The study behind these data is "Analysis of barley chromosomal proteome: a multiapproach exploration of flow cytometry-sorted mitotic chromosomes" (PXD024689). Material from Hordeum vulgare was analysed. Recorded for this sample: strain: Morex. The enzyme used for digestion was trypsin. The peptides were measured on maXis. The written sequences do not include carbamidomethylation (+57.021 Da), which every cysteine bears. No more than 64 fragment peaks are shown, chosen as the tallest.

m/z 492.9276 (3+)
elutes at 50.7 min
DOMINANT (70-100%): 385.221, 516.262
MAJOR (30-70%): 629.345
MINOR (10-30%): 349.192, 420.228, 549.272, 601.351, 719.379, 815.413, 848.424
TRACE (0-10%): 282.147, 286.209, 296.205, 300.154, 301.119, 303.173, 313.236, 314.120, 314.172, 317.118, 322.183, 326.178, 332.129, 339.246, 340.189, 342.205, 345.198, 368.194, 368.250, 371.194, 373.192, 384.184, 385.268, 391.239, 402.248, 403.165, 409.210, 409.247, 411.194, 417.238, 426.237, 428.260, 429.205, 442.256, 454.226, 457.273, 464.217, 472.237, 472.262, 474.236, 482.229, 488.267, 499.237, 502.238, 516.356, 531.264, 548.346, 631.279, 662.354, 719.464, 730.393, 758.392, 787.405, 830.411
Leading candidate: RIDMIEGLEAMAK (confidence 0.99)
Mods: none
Theoretical neutral mass: 1475.7476 Da
Matched intensity: 80%
Bonds covered: 8 of 12
Protein match: Lysine--tRNA ligase (LOC123452731, A0A8I6YKZ9)
Organism: Hordeum vulgare
Order not shown by the fragments: R1-D3, M11-K13
Annotated peaks:
282.147  internal IEG-H2O
300.154  internal IEG
314.120  internal EAM-H2O
314.172  internal LEA
332.129  internal EAM
349.192  y3
368.194  b3-NH3
371.194  internal GLEA
385.221  b3
403.165  internal EAMA
420.228  y4
488.267  a4
499.237  b4-NH3
516.262  b4
531.264  y5-H2O
549.272  y5
601.351  a5
629.345  b5
662.354  y6
719.379  y7
730.393  a6
758.392  b6
815.413  b7
830.411  y8-H2O
848.424  y8